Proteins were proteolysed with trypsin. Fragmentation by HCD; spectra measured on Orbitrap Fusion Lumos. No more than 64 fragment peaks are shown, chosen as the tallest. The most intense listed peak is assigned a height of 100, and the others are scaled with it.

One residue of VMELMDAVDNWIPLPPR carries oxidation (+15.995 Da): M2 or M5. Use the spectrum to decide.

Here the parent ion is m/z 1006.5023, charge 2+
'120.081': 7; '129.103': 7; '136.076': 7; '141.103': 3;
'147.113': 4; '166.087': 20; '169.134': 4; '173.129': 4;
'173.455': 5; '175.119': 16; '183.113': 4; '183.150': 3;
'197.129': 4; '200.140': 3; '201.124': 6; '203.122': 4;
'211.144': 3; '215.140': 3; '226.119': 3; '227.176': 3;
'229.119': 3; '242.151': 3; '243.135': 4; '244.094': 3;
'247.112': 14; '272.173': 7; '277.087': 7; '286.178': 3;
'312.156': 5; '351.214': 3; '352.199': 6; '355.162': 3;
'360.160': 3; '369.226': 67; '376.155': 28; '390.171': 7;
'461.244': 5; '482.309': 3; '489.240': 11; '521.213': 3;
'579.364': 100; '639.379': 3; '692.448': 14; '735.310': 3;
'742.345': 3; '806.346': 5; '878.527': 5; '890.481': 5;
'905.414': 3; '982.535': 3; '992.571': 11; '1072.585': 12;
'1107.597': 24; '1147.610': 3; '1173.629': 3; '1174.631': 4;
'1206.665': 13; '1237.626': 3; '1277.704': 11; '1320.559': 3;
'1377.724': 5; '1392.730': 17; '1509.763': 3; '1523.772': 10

M2 is the modified position, so the peptide reads VM[Oxidation]ELMDAVDNWIPLPPR. Agreement with b2 at 247.112, b3 at 376.155 and b4 at 489.240 is found for M2 but not for M5.

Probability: 0.99
Peak identities:
| m/z | ion |
|---|---|
| 579.364 | y5 |
| 369.226 | y3 |
| 376.155 | b3 |
| 1107.597 | y9 |
| 1392.730 | y12 |
| 175.119 | y1 |
| 247.112 | b2 |
| 692.448 | y6 |
| 1206.665 | y10 |
| 489.240 | b4 |
| 1277.704 | y11 |
| 992.571 | y8 |
| 1523.772 | y13 |
| 390.171 | M[Oxidation]EL internal |
| 272.173 | y2 |
| 277.087 | M[Oxidation]E internal |
| 352.199 | y3-NH3 |
| 878.527 | y7 |
| 312.156 | b3-CH4SO |
| 806.346 | b7 |
| 461.244 | a4 |
| 243.135 | EL internal |
| 183.113 | b2-CH4SO |
| 215.140 | EL-CO internal |
| 360.160 | LMD internal |
| 183.150 | IP-CO internal |
| 351.214 | y3-H2O |
| 482.309 | y4 |
| 905.414 | b8 |
| 1320.559 | b11 |
| 211.144 | IP internal |
| 735.310 | b6 |
| 742.345 | b7-CH4SO |
| 521.213 | M[Oxidation]ELM internal |